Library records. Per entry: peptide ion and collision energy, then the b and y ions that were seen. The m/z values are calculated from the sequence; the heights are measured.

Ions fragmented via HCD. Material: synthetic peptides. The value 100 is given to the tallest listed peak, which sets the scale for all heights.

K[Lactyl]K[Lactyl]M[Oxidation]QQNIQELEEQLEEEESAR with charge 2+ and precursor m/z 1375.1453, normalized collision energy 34
175.12 [30] [y(1)]  246.16 [8] [y(2)]  333.19 [32] [y(3)]  401.24 [100] [b(2)]  462.23 [33] [y(4)]
548.27 [40] [b(3)]  591.27 [42] [y(5)]  676.33 [15] [b(4)]  720.32 [50] [y(6)]  804.39 [23] [b(5)]
849.36 [54] [y(7)]  918.43 [14] [b(6)]  962.44 [39] [y(8)]  1031.52 [17] [b(7)]  1090.50 [27] [y(9)]
1159.58 [9] [b(8)]  1219.54 [42] [y(10)]  1348.59 [54] [y(11)]  1461.67 [53] [y(12)]  1590.71 [42] [y(13)]
1718.77 [42] [y(14)]  1831.86 [16] [y(15)]  1945.90 [16] [y(16)]

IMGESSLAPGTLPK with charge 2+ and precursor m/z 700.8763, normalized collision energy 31
147.11 [75] [y(1)]  244.17 [46] [y(2)]  245.13 [41] [b(2)]  302.15 [32] [b(3)]  342.21 [2] [y(7)^2+]
357.25 [6] [y(3)]  431.20 [1] [b(4)]  442.27 [6] [y(9)^2+]  515.32 [5] [y(5)]  518.23 [3] [b(5)]
550.30 [1] [y(11)^2+]  605.26 [6] [b(6)]  612.37 [100] [y(6)]  644.33 [1] [y(13)^2+]  683.41 [79] [y(7)]
718.34 [1] [b(7)]  789.38 [1] [b(8)]  796.49 [12] [y(8)]  883.52 [18] [y(9)]  970.56 [48] [y(10)]
1044.50 [1] [b(11)]  1099.60 [5] [y(11)]  1156.62 [45] [y(12)]  1287.66 [10] [y(13)]

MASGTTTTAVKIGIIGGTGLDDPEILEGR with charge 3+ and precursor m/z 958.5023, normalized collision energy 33
175.12 [5] [y(1)]  181.10 [1] [y(3)^2+]  232.14 [21] [y(2)]  294.18 [1] [y(5)^2+]  361.18 [10] [y(3)]
407.23 [4] [y(7)^2+]  474.27 [21] [y(4)]  587.35 [9] [y(5)]  714.85 [1] [y(14)^2+]  716.39 [2] [y(6)]
771.39 [1] [y(15)^2+]  813.45 [100] [y(7)]  928.47 [25] [y(8)]  1043.50 [34] [y(9)]  1156.58 [15] [y(10)]
1213.61 [32] [y(11)]  1314.65 [8] [y(12)]  1371.68 [16] [y(13)]  1428.70 [51] [y(14)]  1541.78 [15] [y(15)]
1654.86 [2] [y(16)]  1711.89 [8] [y(17)]  1824.97 [3] [y(18)]

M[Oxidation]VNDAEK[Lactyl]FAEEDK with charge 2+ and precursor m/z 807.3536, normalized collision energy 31
147.11 [100] [y(1)]  247.11 [95] [b(2)]  262.14 [47] [y(2)]  361.15 [35] [b(3)]  476.18 [20] [b(4)]
512.23 [26] [b(8)^2+]  520.22 [31] [y(4)]  547.22 [6] [b(5)]  591.26 [70] [y(5)]  627.28 [6] [y(10)^2+]
734.30 [5] [b(12)^2+]  738.33 [53] [y(6)]  938.45 [47] [y(7)]  1067.49 [30] [y(8)]  1138.53 [20] [y(9)]
1253.55 [44] [y(10)]  1367.60 [45] [y(11)]

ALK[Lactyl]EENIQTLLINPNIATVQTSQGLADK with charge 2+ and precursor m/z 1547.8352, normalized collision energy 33
385.24 [51] [b(3)]  503.28 [48] [y(5)]  718.37 [39] [y(7)]  819.42 [40] [y(8)]  870.46 [74] [b(7)]
947.48 [81] [y(9)]  1147.60 [27] [y(11)]  1218.63 [57] [y(12)]  1542.81 [100] [y(15)]  1656.86 [50] [y(16)]

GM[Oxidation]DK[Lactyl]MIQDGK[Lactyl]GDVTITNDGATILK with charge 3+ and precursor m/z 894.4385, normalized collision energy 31
147.11 [51] [y(1)]  187.14 [44] [y(3)^2+]  205.06 [16] [b(2)]  260.20 [51] [y(2)]  320.09 [16] [b(3)]
373.28 [7] [y(3)]  466.76 [10] [y(9)^2+]  474.33 [27] [y(4)]  520.21 [37] [b(4)]  602.39 [49] [y(6)]
651.25 [34] [b(5)]  717.41 [20] [y(7)]  764.33 [38] [b(6)]  809.44 [5] [y(15)^2+]  831.46 [45] [y(8)]
875.41 [3] [b(15)^2+]  892.39 [5] [b(7)]  932.50 [100] [y(9)]  1007.42 [1] [b(8)]  1045.59 [71] [y(10)]
1064.44 [6] [b(9)]  1146.64 [71] [y(11)]  1245.70 [18] [y(12)]  1264.55 [5] [b(10)]  1417.75 [13] [y(14)]
1436.60 [6] [b(12)]

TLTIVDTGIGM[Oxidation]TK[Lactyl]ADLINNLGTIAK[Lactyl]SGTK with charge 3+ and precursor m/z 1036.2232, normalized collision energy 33
147.11 [17] [y(1)]  215.14 [45] [b(2)]  305.18 [15] [y(3)]  316.19 [24] [b(3)]  392.21 [28] [y(4)]
429.27 [12] [b(4)]  592.33 [27] [y(5)]  663.37 [30] [y(6)]  776.45 [16] [y(7)]  877.50 [12] [y(8)]
934.52 [100] [y(9)]  971.54 [9] [b(10)]  1047.60 [24] [y(10)]  1161.65 [22] [y(11)]  1275.69 [27] [y(12)]
1388.77 [13] [y(13)]

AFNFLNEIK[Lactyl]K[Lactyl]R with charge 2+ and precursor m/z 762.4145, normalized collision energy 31
175.12 [100] [y(1)]  219.11 [30] [b(2)]  333.16 [40] [b(3)]  375.24 [41] [y(2)]  575.30 [6] [b(9)^2+]
575.35 [29] [y(3)]  596.34 [4] [y(8)^2+]  688.44 [53] [y(4)]  817.48 [50] [y(5)]  931.52 [41] [y(6)]
1044.60 [57] [y(7)]  1149.59 [3] [b(9)]  1191.67 [13] [y(8)]  1305.72 [13] [y(9)]

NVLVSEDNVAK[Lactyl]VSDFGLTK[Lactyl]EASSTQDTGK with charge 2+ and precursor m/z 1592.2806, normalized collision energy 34
204.13 [14] [y(2)]  214.12 [63] [b(2)]  305.18 [21] [y(3)]  327.20 [100] [b(3)]  420.21 [17] [y(4)]
426.27 [31] [b(4)]  513.30 [12] [b(5)]  548.27 [20] [y(5)]  649.32 [30] [y(6)]  736.35 [38] [y(7)]
757.37 [18] [b(7)]  823.38 [60] [y(8)]  871.42 [11] [b(8)]  894.42 [48] [y(9)]  970.48 [22] [b(9)]
1023.46 [30] [y(10)]  1223.57 [24] [y(11)]  1224.61 [26] [b(22)^2+]  1324.62 [17] [y(12)]  1494.73 [16] [y(14)]
1843.86 [17] [y(17)]

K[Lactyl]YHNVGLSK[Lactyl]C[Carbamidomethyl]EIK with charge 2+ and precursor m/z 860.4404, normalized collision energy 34
147.11 [59] [y(1)]  260.20 [47] [y(2)]  364.19 [20] [b(2)]  389.24 [12] [y(3)]  486.25 [6] [b(8)^2+]
501.25 [100] [b(3)]  615.29 [73] [b(4)]  714.36 [71] [b(5)]  771.38 [28] [b(6)]  884.46 [51] [b(7)]
971.49 [29] [b(8)]  1006.52 [20] [y(8)]  1171.61 [24] [b(9)]

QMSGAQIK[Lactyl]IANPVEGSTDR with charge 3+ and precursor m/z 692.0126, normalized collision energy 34
175.12 [48] [y(1)]  260.11 [4] [b(2)]  430.71 [20] [y(8)^2+]  458.73 [5] [b(8)^2+]  475.20 [5] [b(5)]
478.23 [5] [y(4)]  535.25 [36] [y(5)]  603.26 [7] [b(6)]  664.29 [48] [y(6)]  716.34 [19] [b(7)]
763.36 [18] [y(7)]  860.41 [100] [y(8)]  916.46 [16] [b(8)]  974.45 [40] [y(9)]  1045.49 [38] [y(10)]
1158.57 [17] [y(11)]  1358.69 [5] [y(12)]

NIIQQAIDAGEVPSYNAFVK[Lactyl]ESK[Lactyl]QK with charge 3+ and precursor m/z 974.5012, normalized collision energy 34
147.11 [11] [y(1)]  228.13 [65] [b(2)]  275.17 [14] [y(2)]  341.22 [35] [b(3)]  446.24 [4] [y(6)^2+]
469.28 [14] [b(4)]  475.29 [27] [y(3)]  495.78 [3] [y(7)^2+]  562.32 [58] [y(4)]  597.34 [18] [b(5)]
668.37 [45] [b(6)]  691.36 [55] [y(5)]  781.46 [25] [b(7)]  835.43 [16] [y(13)^2+]  891.48 [100] [y(6)]
896.48 [11] [b(8)]  967.52 [14] [b(9)]  990.55 [67] [y(7)]  1024.54 [10] [b(10)]  1137.61 [59] [y(8)]
1153.58 [21] [b(11)]  1208.65 [31] [y(9)]  1252.65 [8] [b(12)]  1322.70 [34] [y(10)]  1485.76 [10] [y(11)]
1572.79 [12] [y(12)]  1669.84 [55] [y(13)]

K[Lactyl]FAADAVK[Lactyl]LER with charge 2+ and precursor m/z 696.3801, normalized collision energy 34
175.12 [12] [y(1)]  304.16 [4] [y(2)]  348.19 [18] [b(2)]  417.25 [5] [y(3)]  419.23 [29] [b(3)]
490.27 [2] [b(4)]  605.29 [1] [b(5)]  617.36 [10] [y(4)]  676.33 [1] [b(6)]  716.43 [8] [y(5)]
775.40 [1] [b(7)]  787.47 [27] [y(6)]  902.49 [29] [y(7)]  973.53 [41] [y(8)]  1044.57 [100] [y(9)]
1191.64 [26] [y(10)]

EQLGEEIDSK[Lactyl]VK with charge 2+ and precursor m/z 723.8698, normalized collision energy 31
147.11 [100] [y(1)]  246.18 [26] [y(2)]  258.11 [88] [b(2)]  371.19 [13] [b(3)]  446.30 [17] [y(3)]
533.33 [43] [y(4)]  595.32 [22] [y(10)^2+]  601.28 [6] [b(10)^2+]  648.36 [52] [y(5)]  659.35 [7] [y(11)^2+]
761.44 [46] [y(6)]  890.48 [67] [y(7)]  1019.53 [25] [y(8)]  1076.55 [76] [y(9)]  1189.63 [46] [y(10)]
1201.56 [1] [b(10)]